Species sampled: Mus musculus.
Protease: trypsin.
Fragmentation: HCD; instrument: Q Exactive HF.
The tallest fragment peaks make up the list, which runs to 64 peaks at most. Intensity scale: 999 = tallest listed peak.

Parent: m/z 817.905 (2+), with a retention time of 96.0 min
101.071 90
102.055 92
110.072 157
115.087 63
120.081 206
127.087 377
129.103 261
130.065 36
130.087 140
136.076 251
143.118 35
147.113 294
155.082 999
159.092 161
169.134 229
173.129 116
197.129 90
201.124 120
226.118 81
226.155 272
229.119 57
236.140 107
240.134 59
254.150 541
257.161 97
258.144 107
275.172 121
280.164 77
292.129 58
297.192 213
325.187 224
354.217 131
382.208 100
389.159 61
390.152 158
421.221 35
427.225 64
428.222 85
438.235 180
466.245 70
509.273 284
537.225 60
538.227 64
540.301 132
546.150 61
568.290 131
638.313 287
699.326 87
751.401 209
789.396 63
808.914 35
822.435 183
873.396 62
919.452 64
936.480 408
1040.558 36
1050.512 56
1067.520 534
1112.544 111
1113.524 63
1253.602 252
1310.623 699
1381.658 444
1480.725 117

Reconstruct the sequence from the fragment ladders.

The precursor, m/z 817.905 with charge state 2+, has neutral mass 1633.795 Da.

y fragments, read from the C-terminus, starting with one water and one proton (19.018):
y1 147.113: +128.095 = K
y2 275.172: +128.059 = Q
y3 438.235: +163.063 = Y
y4 509.273: +71.038 = A
y5 638.313: +129.040 = E
y6 751.401: +113.088 = L/I
y7 822.435: +71.034 = A
y8 936.480: +114.045 = N
y9 1067.520: +131.040 = M
y10 1253.602: +186.082 = W
y11 1310.623: +57.021 = G
y12 1381.658: +71.035 = A
y13 1480.725: +99.067 = V
From the final y ion to the whole peptide (MH+): 154.08 = a gap that fits G + P (order open)

b ladder (N-terminus first), start = proton (1.007):
b2 155.082: +154.075 = a gap that fits G + P (order open)
b3 254.150: +99.068 = V
b4 325.187: +71.037 = A
b5 382.208: +57.021 = G
b6 568.290: +186.082 = W
b7 699.326: +131.036 = M

These steps get as far as <gap 154.075>VAGWMNALEAYQK, leaving the gaps open. L is written for L/I.

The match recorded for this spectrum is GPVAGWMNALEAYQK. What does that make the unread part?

154.075 = GP (calculated 154.074)
Whole peptide: calculated 1633.792 Da, measured 1633.795.

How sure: 99%
Fragment assignments:
101.071	immonium Q
102.055	immonium E
127.087	a2
129.103	y1-H2O
130.087	y1-NH3
136.076	immonium Y
147.113	y1
155.082	b2
159.092	immonium W
169.134	internal-PV-CO
197.129	internal-PV
226.155	a3
236.140	b3-H2O
254.150	b3
257.161	y2-H2O
258.144	y2-NH3
275.172	y2
292.129	internal-YQ
297.192	a4
325.187	b4
354.217	a5
382.208	b5
438.235	y3
509.273	y4
568.290	b6
638.313	y5
699.326	b7
751.401	y6
789.396	y14^2+
822.435	y7
919.452	y8-NH3
936.480	y8
1067.520	y9
1253.602	y10
1310.623	y11
1381.658	y12
1480.725	y13